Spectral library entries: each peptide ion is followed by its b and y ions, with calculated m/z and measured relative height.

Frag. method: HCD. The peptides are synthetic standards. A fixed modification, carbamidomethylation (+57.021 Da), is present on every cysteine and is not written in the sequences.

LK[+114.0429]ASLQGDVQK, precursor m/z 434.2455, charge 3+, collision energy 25
147.113 6 y1
257.653 2 b4²⁺
273.648 2 y5²⁺
275.171 10 y2
314.195 6 b5²⁺
337.677 6 y6²⁺
356.229 4 b2
374.240 13 y3
378.224 3 b6²⁺
394.219 1 y7²⁺
427.266 4 b3
489.267 7 y4
514.298 34 b4
546.288 100 y5
594.323 3 y10²⁺
627.382 42 b5
674.347 24 y6
755.441 1 b6
787.431 1 y7
927.489 1 b8

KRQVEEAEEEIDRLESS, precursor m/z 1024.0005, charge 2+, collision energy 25
285.203 15 b2
591.310 95 y5
641.373 23 b5
770.416 28 b6
806.900 28 b13²⁺
819.421 21 y7
863.442 13 b14²⁺
927.963 100 b15²⁺
948.463 18 y8
959.953 49 y16²⁺
970.495 26 b8
971.479 44 b16²⁺
1077.506 21 y9
1099.538 10 b9
1228.580 10 b10
1277.586 13 y11
1456.691 15 b12

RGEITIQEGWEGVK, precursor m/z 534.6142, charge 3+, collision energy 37
147.113 19 y1
246.181 6 y2
279.156 4 b5²⁺
303.203 34 y3
343.172 28 b3
432.245 19 y4
456.257 28 b4
523.269 1 y9²⁺
557.304 100 b5
618.325 8 y5
670.388 30 b6
675.346 37 y6
798.447 11 b7
804.389 27 y7
927.489 1 b8
932.447 10 y8
984.511 2 b9
1045.531 1 y9